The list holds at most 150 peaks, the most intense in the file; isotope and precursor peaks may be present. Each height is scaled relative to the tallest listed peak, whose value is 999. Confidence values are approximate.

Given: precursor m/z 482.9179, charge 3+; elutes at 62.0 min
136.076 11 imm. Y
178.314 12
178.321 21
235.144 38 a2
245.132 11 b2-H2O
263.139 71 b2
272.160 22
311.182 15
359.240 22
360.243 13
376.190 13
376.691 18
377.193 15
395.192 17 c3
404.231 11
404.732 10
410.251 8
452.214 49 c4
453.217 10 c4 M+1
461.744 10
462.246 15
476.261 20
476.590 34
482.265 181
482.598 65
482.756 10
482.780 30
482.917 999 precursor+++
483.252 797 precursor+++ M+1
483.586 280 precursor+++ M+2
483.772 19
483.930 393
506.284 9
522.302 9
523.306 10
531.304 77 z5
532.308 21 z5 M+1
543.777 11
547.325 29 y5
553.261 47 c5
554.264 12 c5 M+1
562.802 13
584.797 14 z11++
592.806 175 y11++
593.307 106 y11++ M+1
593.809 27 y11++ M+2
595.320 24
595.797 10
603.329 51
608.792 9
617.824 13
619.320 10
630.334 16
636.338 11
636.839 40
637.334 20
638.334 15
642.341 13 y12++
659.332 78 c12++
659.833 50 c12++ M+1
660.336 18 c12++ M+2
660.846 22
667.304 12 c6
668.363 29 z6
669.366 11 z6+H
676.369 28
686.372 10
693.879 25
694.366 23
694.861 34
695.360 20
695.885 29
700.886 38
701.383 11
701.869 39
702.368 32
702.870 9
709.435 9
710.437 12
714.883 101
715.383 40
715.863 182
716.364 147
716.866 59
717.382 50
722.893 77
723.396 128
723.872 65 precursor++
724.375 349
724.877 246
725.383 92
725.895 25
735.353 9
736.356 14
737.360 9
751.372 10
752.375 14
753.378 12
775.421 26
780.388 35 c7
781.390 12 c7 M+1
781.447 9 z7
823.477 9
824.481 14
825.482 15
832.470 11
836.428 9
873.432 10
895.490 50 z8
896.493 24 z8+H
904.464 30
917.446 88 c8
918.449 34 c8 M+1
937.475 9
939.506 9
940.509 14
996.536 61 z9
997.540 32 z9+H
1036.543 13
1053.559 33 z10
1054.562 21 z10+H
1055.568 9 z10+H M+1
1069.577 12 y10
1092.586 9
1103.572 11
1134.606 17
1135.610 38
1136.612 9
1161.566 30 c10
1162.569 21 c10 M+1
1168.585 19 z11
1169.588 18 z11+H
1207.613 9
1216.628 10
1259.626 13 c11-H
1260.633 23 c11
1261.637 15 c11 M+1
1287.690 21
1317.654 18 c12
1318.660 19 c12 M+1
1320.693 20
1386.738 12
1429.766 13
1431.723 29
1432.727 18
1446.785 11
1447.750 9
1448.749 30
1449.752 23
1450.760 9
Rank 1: YVDGTNIHFPVGK
Match probability: 0.99
Lower-ranked matches: none
Modified residues: none | Precursor error: +1.1 ppm | Share of listed intensity explained: 50%
Further peaks fit a co-eluting peptide: GVHVVTVNDYLAR/3 at m/z 481.60, with y3 359.240, y4 522.302, y5 637.334, y6 751.372

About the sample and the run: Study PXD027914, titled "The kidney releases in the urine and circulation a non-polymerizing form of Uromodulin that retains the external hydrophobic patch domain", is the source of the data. Recorded for this sample: organism: Homo sapiens; method: Orbitrap Fusion Lumos, trypsin digest, EThcD. enzyme=trypsin. Fragmentation was carried out by EThcD.